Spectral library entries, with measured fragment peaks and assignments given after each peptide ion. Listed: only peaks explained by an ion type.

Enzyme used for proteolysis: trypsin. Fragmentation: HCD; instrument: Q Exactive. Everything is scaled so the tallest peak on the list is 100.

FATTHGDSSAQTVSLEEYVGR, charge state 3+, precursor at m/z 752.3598
110.07 8 imm H
120.08 26 imm F
136.08 10 imm Y
173.13 24 int(TV-CO)
175.12 8 y1
191.12 7 a2
195.09 3 int(HG)
200.10 3 int(AQ)
201.12 12 int(TV)
219.11 8 b2
232.14 18 y2
243.13 4 int(LE)
331.21 10 y3
443.69 3 b9-H2O^2+
479.21 5 b10-H2O^2+
494.27 22 y4
543.24 3 b11-H2O^2+
552.24 7 b11^2+
558.26 6 b5
593.76 27 b12-H2O^2+
602.76 8 b12^2+
623.32 29 y5
643.29 3 b13-H2O^2+
730.31 6 b7
734.35 7 y6-H2O
817.35 5 b8
865.45 27 y7
886.38 11 b9-H2O
904.38 8 b9
934.45 6 y8-H2O
952.48 100 y8
957.41 14 b10-H2O
975.42 16 b10
1051.54 15 y9
1103.48 15 b11
1152.59 14 y10
1186.51 14 b12-H2O
1204.52 5 b12
Reliability: very strong

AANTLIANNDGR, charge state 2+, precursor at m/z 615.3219
115.09 10 a2
143.08 10 b2
158.09 7 y1-NH3
175.12 12 y1
186.09 5 int(AN)
188.10 7 int(NT-CO)
197.13 7 int(TL-H2O)
198.09 8 int(NT-H2O)
215.14 6 int(TL)
216.10 10 int(NT)
227.18 4 int(LI)
232.14 34 y2
257.12 10 b3
269.12 6 int(ANT-H2O)
287.14 5 int(ANT)
311.17 6 int(NTL-H2O)
329.18 7 int(NTL)
340.16 17 b4-H2O
358.17 12 b4
453.25 13 b5-H2O
461.21 4 y4
471.26 5 b5
575.26 19 y5
646.29 65 y6
742.36 5 y7-NH3
759.38 100 y7
872.46 25 y8
973.51 12 y9
Reliability: strong